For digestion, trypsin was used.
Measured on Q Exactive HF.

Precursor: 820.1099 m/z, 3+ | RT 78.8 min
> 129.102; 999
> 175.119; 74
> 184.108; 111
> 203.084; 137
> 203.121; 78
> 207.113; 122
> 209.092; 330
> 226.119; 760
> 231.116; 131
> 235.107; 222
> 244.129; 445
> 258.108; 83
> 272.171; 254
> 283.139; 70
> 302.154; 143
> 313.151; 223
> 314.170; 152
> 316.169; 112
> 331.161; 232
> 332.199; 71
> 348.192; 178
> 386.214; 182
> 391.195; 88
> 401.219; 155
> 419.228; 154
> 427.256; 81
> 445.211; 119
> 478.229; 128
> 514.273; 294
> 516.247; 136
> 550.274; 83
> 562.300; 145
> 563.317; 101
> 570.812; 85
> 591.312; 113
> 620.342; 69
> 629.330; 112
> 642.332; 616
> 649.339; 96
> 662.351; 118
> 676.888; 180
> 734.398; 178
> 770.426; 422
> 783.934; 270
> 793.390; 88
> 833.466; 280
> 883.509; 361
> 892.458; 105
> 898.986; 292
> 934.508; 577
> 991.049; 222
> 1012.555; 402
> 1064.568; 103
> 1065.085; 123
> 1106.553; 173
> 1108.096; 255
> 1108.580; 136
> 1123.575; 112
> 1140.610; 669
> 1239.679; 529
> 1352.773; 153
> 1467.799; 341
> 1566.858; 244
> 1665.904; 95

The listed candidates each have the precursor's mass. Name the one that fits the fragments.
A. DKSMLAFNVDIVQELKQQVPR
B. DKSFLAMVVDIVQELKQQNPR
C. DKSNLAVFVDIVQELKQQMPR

Answer: B (DKSFLAMVVDIVQELKQQNPR). b and y ions matched: 10 for A, 31 for B and 8 for C.

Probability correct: 99%
Ions assigned:
mz,ion
175.12,y1 +R
272.17,y2 +P
386.21,y3 +N
514.27,y4 +Q
642.33,y5 +Q
770.43,y6 +K
883.51,y7 +L
1012.56,y8 +E
1140.61,y9 +Q
570.81,y9²⁺
1239.68,y10 +V
620.34,y10²⁺
1352.77,y11 +I
676.89,y11²⁺
1467.80,y12 +D
734.40,y12²⁺
1566.86,y13 +V
783.93,y13²⁺
833.47,y14²⁺ +V
898.99,y15²⁺ +M
934.51,y16²⁺ +A
991.05,y17²⁺ +L
1108.10,y19²⁺ +SF
244.13,b2 +DK
331.16,b3 +S
478.23,b4 +F
591.31,b5 +L
662.35,b6 +A
793.39,b7 +M
892.46,b8 +V
1106.55,b10 +VD
1123.58,y9-NH3
562.30,y9-NH3²⁺
226.12,b2-H2O
313.15,b3-H2O
563.32,a5
203.08,internal AM
203.12,internal MV-CO
207.11,internal SF-CO
231.12,internal MV
235.11,internal SF
258.11,internal QE
302.15,internal AMV
314.17,internal VVD
316.17,internal LAM
332.20,internal FLA
348.19,internal SFL
401.22,internal AMVV
419.23,internal SFLA
427.26,internal VVDI
445.21,internal MVVD